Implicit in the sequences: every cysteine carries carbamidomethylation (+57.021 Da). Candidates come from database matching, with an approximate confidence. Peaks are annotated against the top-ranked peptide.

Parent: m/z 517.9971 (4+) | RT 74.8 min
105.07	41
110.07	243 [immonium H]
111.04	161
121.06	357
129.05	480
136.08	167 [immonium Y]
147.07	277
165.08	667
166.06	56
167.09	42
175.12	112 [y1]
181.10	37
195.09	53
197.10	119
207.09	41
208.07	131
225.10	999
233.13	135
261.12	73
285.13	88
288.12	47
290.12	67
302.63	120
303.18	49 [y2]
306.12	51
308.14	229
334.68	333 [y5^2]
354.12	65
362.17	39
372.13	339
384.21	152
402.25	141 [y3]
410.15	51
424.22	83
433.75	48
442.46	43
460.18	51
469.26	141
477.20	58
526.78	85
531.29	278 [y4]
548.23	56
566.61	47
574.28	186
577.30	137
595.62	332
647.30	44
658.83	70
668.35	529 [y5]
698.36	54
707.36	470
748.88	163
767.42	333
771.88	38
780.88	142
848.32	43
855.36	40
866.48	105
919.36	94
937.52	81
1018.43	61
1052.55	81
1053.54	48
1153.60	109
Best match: GDQAHM(ox)PYTTAVIHEVQR
Estimated probability: 80%
Next best: GDQAHM(ox)PYTTAIVHEVQR (10%)

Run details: The biological material was derived from Homo sapiens. Recorded for this sample: method: Q Exactive, LC-MS/MS. Tandem mass spectra were obtained by HCD.